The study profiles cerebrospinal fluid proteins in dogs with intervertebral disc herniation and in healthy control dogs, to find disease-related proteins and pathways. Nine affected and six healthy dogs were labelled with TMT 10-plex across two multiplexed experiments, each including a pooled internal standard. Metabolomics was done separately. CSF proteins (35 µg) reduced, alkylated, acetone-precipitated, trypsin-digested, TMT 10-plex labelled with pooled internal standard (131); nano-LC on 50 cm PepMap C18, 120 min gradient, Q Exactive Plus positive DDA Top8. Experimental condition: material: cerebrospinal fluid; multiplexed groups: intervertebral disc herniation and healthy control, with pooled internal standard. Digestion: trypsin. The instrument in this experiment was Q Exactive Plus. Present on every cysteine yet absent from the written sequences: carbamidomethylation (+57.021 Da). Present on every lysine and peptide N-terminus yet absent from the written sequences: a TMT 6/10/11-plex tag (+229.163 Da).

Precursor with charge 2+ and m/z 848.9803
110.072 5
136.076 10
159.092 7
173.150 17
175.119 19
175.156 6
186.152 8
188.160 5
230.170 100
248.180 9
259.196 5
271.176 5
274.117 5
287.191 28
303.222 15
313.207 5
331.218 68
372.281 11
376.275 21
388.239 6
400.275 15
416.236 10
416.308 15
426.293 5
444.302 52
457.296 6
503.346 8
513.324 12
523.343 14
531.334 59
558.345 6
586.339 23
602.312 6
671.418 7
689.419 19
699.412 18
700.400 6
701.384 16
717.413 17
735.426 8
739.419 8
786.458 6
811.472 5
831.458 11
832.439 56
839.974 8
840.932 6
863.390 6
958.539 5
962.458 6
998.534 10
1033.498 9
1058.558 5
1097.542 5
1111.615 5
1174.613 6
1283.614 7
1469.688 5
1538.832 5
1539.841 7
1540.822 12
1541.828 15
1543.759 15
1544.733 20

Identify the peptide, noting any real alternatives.
GLGEISTASEFK - 0.99

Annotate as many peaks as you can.
230.170	cleaved tag
259.196	a(1)
287.191	b(1)
372.281	a(2)
376.275	y(1)
400.275	b(2)
457.296	b(3)
523.343	y(2)
558.345	a(4)
586.339	b(4)
739.419	y(4)
786.458	b(6)
839.974	precursor-H2O(2+)
958.539	b(8)
998.534	y(7)
1111.615	y(8)
1174.613	b(10)
Apparently also in the isolation window: GEWTCVAYSQLR (2+), giving y(1) 175.119, b(2) 416.236, b(3) 602.312, b(5) 863.390, b(6) 962.458, b(7) 1033.498, y(9) 1097.542, y(10) 1283.614